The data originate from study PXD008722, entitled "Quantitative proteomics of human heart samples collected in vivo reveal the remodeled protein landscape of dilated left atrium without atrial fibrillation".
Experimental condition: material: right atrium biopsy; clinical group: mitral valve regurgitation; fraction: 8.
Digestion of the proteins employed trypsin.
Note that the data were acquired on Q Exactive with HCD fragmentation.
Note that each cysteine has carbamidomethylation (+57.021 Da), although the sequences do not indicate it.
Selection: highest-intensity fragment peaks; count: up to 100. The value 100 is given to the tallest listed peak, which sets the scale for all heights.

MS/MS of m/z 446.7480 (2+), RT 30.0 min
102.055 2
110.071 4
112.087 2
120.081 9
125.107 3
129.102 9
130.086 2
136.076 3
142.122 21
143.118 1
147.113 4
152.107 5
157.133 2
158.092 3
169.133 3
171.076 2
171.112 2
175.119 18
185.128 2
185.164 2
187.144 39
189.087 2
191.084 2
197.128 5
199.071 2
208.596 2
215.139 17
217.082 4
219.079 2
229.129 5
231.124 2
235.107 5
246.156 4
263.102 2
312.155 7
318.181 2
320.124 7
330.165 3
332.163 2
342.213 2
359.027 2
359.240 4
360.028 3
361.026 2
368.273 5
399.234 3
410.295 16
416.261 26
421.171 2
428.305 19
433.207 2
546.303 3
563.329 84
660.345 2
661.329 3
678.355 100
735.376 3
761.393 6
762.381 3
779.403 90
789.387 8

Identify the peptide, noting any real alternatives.
* ITDFGLAR: secure, 99%

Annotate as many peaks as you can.
y6: 678.355
y7: 779.403
y5: 563.329
a2: 187.144
y4: 416.261
y1: 175.119
b2: 215.139
immonium F: 120.081
b3-H2O: 312.155
int(DFG): 320.124
y7-H2O: 761.393
b2-H2O: 197.128
y2-NH3: 229.129
int(DF-CO): 235.107
y2: 246.156
int(TD): 217.082
y3: 359.240
b3: 330.165
y5-NH3: 546.303
y4-NH3: 399.234
y6-NH3: 661.329
y7-NH3: 762.381
y1-NH3: 158.092
int(TD-CO): 189.087
y3-NH3: 342.213
int(FGL): 318.181
int(TDFG): 421.171
int(LA): 185.128
int(DFGL): 433.207
int(LA-CO): 157.133
int(GL): 171.112
y6-H2O: 660.345
immonium R-NH3: 112.087
int(DF): 263.102
int(TD-H2O): 199.071
int(GL-CO): 143.118

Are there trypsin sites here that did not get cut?
None.